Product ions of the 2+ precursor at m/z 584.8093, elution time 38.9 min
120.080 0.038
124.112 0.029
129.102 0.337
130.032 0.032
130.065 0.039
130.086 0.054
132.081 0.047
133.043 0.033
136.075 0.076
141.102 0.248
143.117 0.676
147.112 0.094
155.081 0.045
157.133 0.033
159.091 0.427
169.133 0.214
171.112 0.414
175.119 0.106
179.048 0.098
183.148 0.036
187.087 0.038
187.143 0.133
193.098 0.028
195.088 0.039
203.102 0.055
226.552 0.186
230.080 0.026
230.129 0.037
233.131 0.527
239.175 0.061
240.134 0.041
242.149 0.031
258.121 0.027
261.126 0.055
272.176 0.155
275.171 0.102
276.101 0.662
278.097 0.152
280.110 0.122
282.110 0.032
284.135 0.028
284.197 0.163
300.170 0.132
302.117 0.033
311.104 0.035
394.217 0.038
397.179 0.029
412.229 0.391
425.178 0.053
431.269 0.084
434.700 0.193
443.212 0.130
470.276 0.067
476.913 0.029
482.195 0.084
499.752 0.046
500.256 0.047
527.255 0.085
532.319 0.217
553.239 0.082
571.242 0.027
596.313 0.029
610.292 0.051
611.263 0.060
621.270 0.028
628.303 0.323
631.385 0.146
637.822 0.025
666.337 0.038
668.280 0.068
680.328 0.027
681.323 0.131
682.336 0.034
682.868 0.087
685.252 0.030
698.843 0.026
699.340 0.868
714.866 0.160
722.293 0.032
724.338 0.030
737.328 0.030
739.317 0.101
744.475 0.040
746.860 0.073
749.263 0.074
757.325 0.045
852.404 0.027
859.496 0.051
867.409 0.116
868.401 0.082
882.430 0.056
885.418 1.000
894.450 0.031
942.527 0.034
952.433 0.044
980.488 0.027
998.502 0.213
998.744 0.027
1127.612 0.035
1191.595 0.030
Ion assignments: 147.112 y1, 275.171 y3, 412.229 y4, 527.255 y5, 628.303 y6, 699.340 y7, 885.418 y8, 443.212 y8++, 998.502 y9, 499.752 y9++, 171.112 b2, 284.197 b3, 470.276 b4, 894.450 b8, 129.102 y1-H2O, 130.086 y1-NH3, 394.217 y4-H2O, 610.292 y6-H2O, 681.323 y7-H2O, 867.409 y8-H2O, 434.700 y8-NH3++, 980.488 y9-H2O, 143.117 a2, 195.088 int. HG, 230.129 int. WA-CO, 258.121 int. WA, 272.176 int. IW-CO, 300.170 int. IW, 425.178 int. ATDH, 159.091 immonium W, 500.256 y9++ isotope
Candidate sequences: {"GIIWATDHGAK": "99%"}
PTMs: none
Precursor mass error: +0.3 ppm
Bonds covered: 8 of 10
Specificity: one end was not made by the enzyme

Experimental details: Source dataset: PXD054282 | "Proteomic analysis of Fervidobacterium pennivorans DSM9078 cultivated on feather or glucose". This one is from Fervidobacterium pennivorans DSM 9078. Sample details: strain: DSM 9078; genome: CP003260. Digestion: trypsin. The peptides were measured on Orbitrap Exploris 480.